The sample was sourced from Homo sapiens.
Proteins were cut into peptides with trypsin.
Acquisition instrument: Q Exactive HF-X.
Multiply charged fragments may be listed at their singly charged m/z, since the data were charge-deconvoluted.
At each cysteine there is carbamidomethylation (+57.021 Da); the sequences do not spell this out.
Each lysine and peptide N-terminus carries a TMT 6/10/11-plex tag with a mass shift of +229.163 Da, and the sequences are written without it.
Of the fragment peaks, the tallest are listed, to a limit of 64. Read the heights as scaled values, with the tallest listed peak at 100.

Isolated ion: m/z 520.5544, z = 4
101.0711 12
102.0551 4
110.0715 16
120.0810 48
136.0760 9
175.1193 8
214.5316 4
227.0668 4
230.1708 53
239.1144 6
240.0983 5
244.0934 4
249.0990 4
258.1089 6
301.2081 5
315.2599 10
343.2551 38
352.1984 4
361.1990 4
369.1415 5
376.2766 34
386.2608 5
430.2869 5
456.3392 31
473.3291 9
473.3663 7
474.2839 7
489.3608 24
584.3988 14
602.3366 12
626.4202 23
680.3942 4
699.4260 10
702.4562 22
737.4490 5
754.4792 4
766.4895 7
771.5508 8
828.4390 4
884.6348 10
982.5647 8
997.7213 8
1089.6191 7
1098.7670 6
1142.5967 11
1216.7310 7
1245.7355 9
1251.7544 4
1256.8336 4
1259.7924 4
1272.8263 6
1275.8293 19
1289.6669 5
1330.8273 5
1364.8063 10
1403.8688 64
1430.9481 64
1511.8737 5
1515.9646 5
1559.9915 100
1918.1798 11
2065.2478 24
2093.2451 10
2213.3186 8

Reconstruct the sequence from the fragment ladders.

Given a precursor m/z of 520.5544 and a charge of 4+, the neutral mass equals 2078.188 Da.

y ions read from the C-terminal end; the starting point is water plus a proton (19.018):
y1 376.2766: +357.2588 = K(+229.16)
y2 489.3608: +113.0842 = L/I
y3 626.4202: +137.0594 = H
y4 754.4792: +128.0590 = Q
Between the last y ion and the whole peptide (MH+): 1324.72 = a gap, not read here

b series | from N-terminus | start H+ (1.007):
b1 343.2551: +342.2478 = L/I with the terminal +229.16
b2 456.3392: +113.0841 = L/I
b3 584.3988: +128.0596 = Q
b4 699.4260: +115.0272 = D

Across the two ladders, b 699.4260 to the complement of y 754.4792: 626.30 = a gap, not read here

Sequence with mass gaps: LLQD(626.30 Da)QHLK. L = Leu or Ile.

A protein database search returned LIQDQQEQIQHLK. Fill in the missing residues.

Gap 626.30 -> QQEQI (626.302)
Peptide mass: 2078.189 Da (calculated).

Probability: 99%
Ions assigned:
| m/z | ion |
|---|---|
| 376.2766 | y1 |
| 489.3608 | y2 |
| 626.4202 | y3 |
| 754.4792 | y4 |
| 343.2551 | b1 |
| 456.3392 | b2 |
| 584.3988 | b3 |
| 699.4260 | b4 |
| 737.4490 | y4-NH3 |
| 315.2599 | a1 |
| 101.0711 | imm Q |
| 102.0551 | imm E |
| 110.0715 | imm H |
| 230.1708 | intact tag |